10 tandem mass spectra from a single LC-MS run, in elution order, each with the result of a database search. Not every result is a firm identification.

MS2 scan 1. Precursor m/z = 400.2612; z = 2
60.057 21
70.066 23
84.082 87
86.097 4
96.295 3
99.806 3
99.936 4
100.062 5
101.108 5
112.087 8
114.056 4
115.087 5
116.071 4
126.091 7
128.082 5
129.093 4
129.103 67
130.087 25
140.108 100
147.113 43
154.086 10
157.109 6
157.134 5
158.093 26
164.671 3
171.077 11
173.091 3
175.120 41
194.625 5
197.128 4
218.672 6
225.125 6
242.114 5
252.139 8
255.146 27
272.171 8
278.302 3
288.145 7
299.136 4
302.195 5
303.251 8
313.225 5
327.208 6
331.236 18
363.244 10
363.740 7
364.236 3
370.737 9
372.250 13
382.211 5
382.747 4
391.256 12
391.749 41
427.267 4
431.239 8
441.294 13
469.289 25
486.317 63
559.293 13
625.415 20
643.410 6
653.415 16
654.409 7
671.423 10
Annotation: imm K-NH3 (84.08); imm L/I (86.10); imm K (101.11); imm R-NH3 (112.09); y1-H2O (129.10); y1-NH3 (130.09); y1 (147.11); y3-H2O (313.23); b6^2+ (327.21); y3 (331.24); parent-H2O^2+ (391.26); parent-NH3^2+ (391.75); a4 (441.29); b4 (469.29); a6 (625.42); y6 (643.41); b6 (653.42)
Likeliest peptide: RGAK(+56.03)AIK [likely]

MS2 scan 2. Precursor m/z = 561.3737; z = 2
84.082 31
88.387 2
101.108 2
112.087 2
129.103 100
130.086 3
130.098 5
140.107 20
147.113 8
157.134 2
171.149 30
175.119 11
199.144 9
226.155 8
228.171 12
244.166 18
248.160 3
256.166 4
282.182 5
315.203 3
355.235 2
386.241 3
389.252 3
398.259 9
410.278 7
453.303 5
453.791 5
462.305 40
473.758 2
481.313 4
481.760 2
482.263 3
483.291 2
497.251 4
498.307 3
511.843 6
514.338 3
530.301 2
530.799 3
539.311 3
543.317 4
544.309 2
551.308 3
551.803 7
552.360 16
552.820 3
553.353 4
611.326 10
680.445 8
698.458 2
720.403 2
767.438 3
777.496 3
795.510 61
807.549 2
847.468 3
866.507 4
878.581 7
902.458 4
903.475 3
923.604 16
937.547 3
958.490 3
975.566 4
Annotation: imm K-NH3 (84.08); imm K (101.11); y1-H2O (129.10); y1-NH3 (130.09); y1 (147.11); a2 (171.15); b2 (199.14); y2-H2O (226.16); VK internal (228.17); y2 (244.17); PK(+56.03) internal (282.18); y3 (315.20); y4 (386.24); y7^2+ (398.26); KPK(+56.03) internal (410.28); y8-NH3^2+ (453.79); y8^2+ (462.31); PK(+56.03)KA internal (481.31); y9^2+ (511.84); y5 (514.34); y6 (698.46); y7 (795.51); b7 (807.55); b8 (878.58); y8 (923.60)
Likeliest peptide: VVKPK(+56.03)KAAPK [probable]; or VVKPKK(+56.03)AAPK [unlikely]
These differ only in where the modification sits.
Chemical formula: C53H96N14O12; Theoretical neutral mass: 1120.7332 Da; Precursor error: -0.3 ppm; Backbone bonds with an ion: 9 of 9

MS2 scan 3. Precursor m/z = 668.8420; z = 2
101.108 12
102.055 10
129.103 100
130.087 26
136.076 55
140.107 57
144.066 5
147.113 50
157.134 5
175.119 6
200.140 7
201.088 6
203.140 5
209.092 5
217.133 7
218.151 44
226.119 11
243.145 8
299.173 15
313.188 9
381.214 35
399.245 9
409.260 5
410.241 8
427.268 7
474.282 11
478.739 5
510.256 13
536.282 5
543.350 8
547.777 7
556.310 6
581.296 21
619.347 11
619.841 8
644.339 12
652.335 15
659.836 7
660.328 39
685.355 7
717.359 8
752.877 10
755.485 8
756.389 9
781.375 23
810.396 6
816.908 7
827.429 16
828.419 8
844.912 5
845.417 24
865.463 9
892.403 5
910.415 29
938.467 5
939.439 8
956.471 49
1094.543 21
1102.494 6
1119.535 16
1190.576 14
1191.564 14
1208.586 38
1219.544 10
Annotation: a1 (101.11); imm E (102.06); y1-H2O (129.10); y1-NH3 (130.09); imm Y (136.08); y1 (147.11); y2-H2O (200.14); EA internal (201.09); y2 (218.15); b2-NH3 (226.12); b2 (243.15); NK(+56.03) internal (299.17); y3 (381.21); b3-H2O (409.26); b3-NH3 (410.24); b3 (427.27); b8^2+ (478.74); y4 (510.26); y9^2+ (547.78); b4 (556.31); y5 (581.30); y6 (652.34); parent-H2O^2+ (659.84); parent-NH3^2+ (660.33); b5 (685.36); b6 (756.39); y7 (781.38); b7-NH3 (810.40); b7 (827.43); y8-H2O (892.40); y8 (910.42); b8-H2O (938.47); b8-NH3 (939.44); b8 (956.47); y9 (1094.54); b9-NH3 (1102.49); b9 (1119.54); b10 (1190.58); y10-NH3 (1191.56); y10 (1208.59)
Likeliest peptide: KNK(+56.03)EEAAEYAK [probable]
Chemical formula: C58H93N15O21; Theoretical neutral mass: 1335.6670 Da; Precursor error: +1.8 ppm; Backbone bonds with an ion: 10 of 10

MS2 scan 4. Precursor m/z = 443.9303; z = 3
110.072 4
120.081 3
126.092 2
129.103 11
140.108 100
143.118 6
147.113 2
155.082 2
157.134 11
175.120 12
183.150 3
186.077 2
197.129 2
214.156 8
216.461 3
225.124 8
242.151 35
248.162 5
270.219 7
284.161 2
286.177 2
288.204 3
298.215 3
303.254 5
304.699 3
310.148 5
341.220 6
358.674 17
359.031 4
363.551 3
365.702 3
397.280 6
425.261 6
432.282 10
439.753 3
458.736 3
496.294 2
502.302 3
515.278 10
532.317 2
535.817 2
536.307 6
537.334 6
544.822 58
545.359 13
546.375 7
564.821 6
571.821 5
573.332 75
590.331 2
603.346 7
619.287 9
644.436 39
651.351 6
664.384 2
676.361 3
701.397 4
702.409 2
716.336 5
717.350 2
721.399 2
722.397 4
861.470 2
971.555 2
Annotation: imm H (110.07); GP internal (155.08); a1 (157.13); y1 (175.12); a2 (214.16); b2-NH3 (225.12); b2 (242.15); y2 (288.20); b5^2+ (304.70); y9^3+ (363.55); y3 (425.26); y7^2+ (439.75); y8^2+ (496.29); y9-H2O^2+ (535.82); y9-NH3^2+ (536.31); y9^2+ (544.82); y10-NH3^2+ (564.82); y10^2+ (573.33); PIRAPE internal (664.38); y6 (722.40); y7-NH3 (861.47)
Likeliest peptide: K(+56.03)GPIRAPEHLR [probable]
Chemical formula: C59H100N20O15; Theoretical neutral mass: 1328.7677 Da; Precursor error: +1.0 ppm; Backbone bonds with an ion: 8 of 10

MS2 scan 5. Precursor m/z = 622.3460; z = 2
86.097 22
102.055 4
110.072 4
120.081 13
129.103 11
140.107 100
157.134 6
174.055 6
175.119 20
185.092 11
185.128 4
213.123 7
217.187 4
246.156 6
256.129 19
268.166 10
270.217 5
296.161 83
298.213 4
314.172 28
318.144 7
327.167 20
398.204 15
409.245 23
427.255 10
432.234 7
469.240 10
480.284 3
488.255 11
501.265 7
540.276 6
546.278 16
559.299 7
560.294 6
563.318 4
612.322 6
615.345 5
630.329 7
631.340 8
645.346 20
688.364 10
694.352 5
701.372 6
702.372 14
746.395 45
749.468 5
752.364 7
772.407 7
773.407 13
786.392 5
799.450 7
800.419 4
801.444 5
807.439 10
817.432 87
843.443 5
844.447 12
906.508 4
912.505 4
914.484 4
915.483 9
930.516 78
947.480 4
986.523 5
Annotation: imm L/I (86.10); a1 (102.06); LA-CO internal (157.13); y1 (175.12); LA internal (185.13); y2 (246.16); K(+56.03)L-CO internal (270.22); b2-H2O (296.16); K(+56.03)L internal (298.21); b2 (314.17); b3-H2O (409.25); b3 (427.26); y3 (432.23); b4-H2O (480.28); y4 (546.28); y5 (645.35); y6 (746.40); y7 (817.43); y8-H2O (912.51); y8 (930.52)
Likeliest peptide: EK(+56.03)LATVNWAR [probable]
Chemical formula: C56H90N16O16; Theoretical neutral mass: 1242.6721 Da; Precursor error: +4.3 ppm; Backbone bonds with an ion: 8 of 9

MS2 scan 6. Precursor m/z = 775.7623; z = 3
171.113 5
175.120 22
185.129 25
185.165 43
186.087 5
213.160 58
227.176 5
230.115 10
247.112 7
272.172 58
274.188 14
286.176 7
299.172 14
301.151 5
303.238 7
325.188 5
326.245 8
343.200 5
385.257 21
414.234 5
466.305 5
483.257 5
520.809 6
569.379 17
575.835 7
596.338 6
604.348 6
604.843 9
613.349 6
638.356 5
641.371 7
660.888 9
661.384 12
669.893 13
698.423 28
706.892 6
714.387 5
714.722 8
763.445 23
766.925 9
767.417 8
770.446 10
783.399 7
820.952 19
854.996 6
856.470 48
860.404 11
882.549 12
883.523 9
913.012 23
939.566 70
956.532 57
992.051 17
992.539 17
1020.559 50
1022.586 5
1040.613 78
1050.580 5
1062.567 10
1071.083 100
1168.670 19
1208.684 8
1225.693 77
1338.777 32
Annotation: y1 (175.12); b2 (185.13); TGA internal (230.12); y2 (274.19); b3 (286.18); b4-H2O (325.19); b4 (343.20); b5 (414.23); b6-H2O (483.26); b7-H2O (596.34); y10^2+ (641.37); y11^2+ (706.89); y19^3+ (714.39); y19^3+ isotope (714.72); y12^2+ (763.45); y13^2+ (820.95); y14^2+ (856.47); y15^2+ (913.01); y16^2+ (956.53); y17^2+ (992.05); y18^2+ (1020.56); y19-NH3^2+ (1062.57); y19^2+ (1071.08)
Likeliest peptide: AITGASLADIMAK(+56.03)RNQKPEVR [likely]; or AITGASLADIMAKRNQK(+56.03)PEVR [unlikely]
These differ only in where the modification sits.

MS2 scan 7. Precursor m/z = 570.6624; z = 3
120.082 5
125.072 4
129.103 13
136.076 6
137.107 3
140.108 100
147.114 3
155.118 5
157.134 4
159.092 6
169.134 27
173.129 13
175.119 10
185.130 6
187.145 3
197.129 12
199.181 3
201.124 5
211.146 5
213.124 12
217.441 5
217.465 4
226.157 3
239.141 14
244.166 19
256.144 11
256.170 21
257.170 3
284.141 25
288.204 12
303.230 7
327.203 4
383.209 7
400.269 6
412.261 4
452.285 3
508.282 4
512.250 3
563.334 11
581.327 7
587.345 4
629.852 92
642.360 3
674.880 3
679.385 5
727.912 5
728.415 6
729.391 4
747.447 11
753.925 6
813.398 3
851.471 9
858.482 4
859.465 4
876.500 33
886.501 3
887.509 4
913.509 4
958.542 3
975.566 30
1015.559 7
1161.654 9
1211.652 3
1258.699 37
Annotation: y1-H2O (129.10); imm Y (136.08); y1 (147.11); imm W (159.09); PV-CO internal (169.13); PV internal (197.13); y2-H2O (226.16); b2-NH3 (239.14); y2 (244.17); PW-CO internal (256.14); b2 (256.17); PW internal (284.14); VPW internal (383.21); y3 (400.27); b4 (452.29); PWVE internal (512.25); y4 (563.33); y8^2+ (581.33); y9^2+ (629.85); y10^2+ (679.39); y11^2+ (727.91); y11^2+ isotope (728.42); y5 (747.45); y6-H2O (858.48); y6-NH3 (859.47); y6 (876.50); y7-NH3 (958.54); y7 (975.57); y8 (1161.65); y9 (1258.70)
Likeliest peptide: AK(+56.03)PVPWVEK(+56.03)YRPK [probable]
Chemical formula: C83H128N20O19; Theoretical neutral mass: 1708.9665 Da; Precursor error: -0.6 ppm; Backbone bonds with an ion: 11 of 12

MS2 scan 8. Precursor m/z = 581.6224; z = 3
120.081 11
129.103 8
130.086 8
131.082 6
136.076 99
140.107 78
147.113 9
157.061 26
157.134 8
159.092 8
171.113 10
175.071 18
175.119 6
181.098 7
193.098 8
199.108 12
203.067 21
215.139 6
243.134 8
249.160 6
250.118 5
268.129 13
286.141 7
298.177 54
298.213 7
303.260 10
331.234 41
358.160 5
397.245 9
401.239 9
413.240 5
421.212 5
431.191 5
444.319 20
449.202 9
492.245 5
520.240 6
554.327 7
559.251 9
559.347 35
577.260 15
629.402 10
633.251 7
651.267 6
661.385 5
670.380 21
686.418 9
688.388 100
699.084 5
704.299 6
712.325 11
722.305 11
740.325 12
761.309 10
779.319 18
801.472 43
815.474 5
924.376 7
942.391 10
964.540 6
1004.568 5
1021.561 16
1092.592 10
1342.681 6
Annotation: y1-H2O (129.10); y1-NH3 (130.09); imm Y (136.08); y1 (147.11); PT-CO internal (171.11); a2 (175.07); PT-H2O internal (181.10); PT internal (199.11); b2 (203.07); IE-CO internal (215.14); IE internal (243.13); PTS-H2O internal (268.13); PTS internal (286.14); LK(+56.03) internal (298.21); y2 (331.23); IED internal (358.16); y6^2+ (401.24); DLK(+56.03) internal (413.24); y3 (444.32); PTSY internal (449.20); PTSYA internal (520.24); y4 (559.35); PTSYAG internal (577.26); b6-H2O (633.25); b6 (651.27); y5-H2O (670.38); y5 (688.39); b7-H2O (704.30); b7 (722.31); b8-H2O (761.31); b8 (779.32); y6 (801.47); b9-H2O (924.38); b9 (942.39); y7 (964.54); y8 (1021.56); y9 (1092.59); y11 (1342.68)
Likeliest peptide: SDPTSYAGYIEDLK(+56.03)K [probable]
Chemical formula: C78H119N17O28; Theoretical neutral mass: 1741.8410 Da; Precursor error: +2.5 ppm; Backbone bonds with an ion: 11 of 14

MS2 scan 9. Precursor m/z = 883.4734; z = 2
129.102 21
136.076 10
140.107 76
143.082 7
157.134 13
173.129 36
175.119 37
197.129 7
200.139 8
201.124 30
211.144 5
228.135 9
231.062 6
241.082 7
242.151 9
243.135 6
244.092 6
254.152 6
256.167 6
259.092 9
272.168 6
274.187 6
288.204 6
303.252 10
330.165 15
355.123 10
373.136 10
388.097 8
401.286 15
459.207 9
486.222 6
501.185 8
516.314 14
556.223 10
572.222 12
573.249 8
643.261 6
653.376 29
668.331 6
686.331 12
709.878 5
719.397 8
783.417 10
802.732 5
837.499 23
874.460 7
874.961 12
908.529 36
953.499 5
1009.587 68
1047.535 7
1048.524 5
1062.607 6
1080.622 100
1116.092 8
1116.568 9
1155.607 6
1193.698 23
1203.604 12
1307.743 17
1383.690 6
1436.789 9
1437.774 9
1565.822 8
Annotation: a2 (173.13); y1 (175.12); NL-CO internal (200.14); b2 (201.12); NL internal (228.14); EE-H2O internal (241.08); LE internal (243.14); EN internal (244.09); AK(+56.03) internal (256.17); EE internal (259.09); y2 (288.20); b3 (330.17); EEN-H2O internal (355.12); EEN internal (373.14); y3 (401.29); b4 (459.21); LEEN internal (486.22); y4 (516.31); b5-NH3 (556.22); b5 (573.25); y5 (653.38); b6-H2O (668.33); b6 (686.33); y13^2+ (783.42); y6 (837.50); parent-H2O^2+ (874.46); parent-NH3^2+ (874.96); y7 (908.53); y8 (1009.59); y9-H2O (1062.61); y9 (1080.62); y10 (1193.70); y11 (1307.74); y12 (1436.79); y13 (1565.82)
Likeliest peptide: SLEENLATAK(+56.03)HDLLR [probable]
Chemical formula: C76H128N22O26; Theoretical neutral mass: 1764.9370 Da; Precursor error: -2.7 ppm; Backbone bonds with an ion: 13 of 14

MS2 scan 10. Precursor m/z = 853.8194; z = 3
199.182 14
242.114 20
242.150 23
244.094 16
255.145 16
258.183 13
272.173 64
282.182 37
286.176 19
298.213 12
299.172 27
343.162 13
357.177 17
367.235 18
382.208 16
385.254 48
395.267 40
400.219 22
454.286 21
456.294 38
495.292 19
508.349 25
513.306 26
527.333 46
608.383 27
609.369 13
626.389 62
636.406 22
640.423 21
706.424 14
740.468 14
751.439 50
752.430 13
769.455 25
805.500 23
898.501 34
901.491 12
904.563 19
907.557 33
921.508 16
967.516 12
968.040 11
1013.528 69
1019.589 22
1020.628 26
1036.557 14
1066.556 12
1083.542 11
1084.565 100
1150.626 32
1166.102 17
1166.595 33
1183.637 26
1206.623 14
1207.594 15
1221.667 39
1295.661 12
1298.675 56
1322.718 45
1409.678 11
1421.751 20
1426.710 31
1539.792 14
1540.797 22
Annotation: LQ internal (242.15); QD internal (244.09); y2-NH3 (255.15); y2 (272.17); PK(+56.03) internal (282.18); K(+56.03)I internal (298.21); b2 (299.17); QDV internal (343.16); LQD internal (357.18); b3-H2O (382.21); y3 (385.25); LPK(+56.03) internal (395.27); b3 (400.22); b7^2+ (454.29); y4 (456.29); b4-H2O (495.29); ILPK(+56.03) internal (508.35); b4 (513.31); y5 (527.33); b5-H2O (608.38); b5-NH3 (609.37); b5 (626.39); PK(+56.03)ILQ internal (636.41); y6 (640.42); b6-NH3 (706.42); y7-H2O (751.44); y7-NH3 (752.43); y7 (769.46); y8 (898.50); b7 (907.56); y17^2+ (967.52); y9 (1013.53); b8 (1020.63); y10-H2O (1066.56); y10 (1084.57); y11-NH3 (1166.60); y11 (1183.64); y12 (1298.68); y13-NH3 (1409.68); y13 (1426.71); y14 (1539.79); y14 isotope (1540.80)
Likeliest peptide: K(+56.03)NTILPK(+56.03)ILQDVADEEIAALPR [likely]; or (+56.03)-KNTILPK(+56.03)ILQDVADEEIAALPR [unlikely]
These differ only in where the modification sits.

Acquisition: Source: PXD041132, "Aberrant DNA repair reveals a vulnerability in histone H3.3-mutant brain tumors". Sample origin: Homo sapiens. The sample: strain: U2OS; material: cells (histone gel bands from total extract). Proteolysis was carried out with trypsin. The fragmentation method was HCD, and the measurements were made on Q Exactive HF.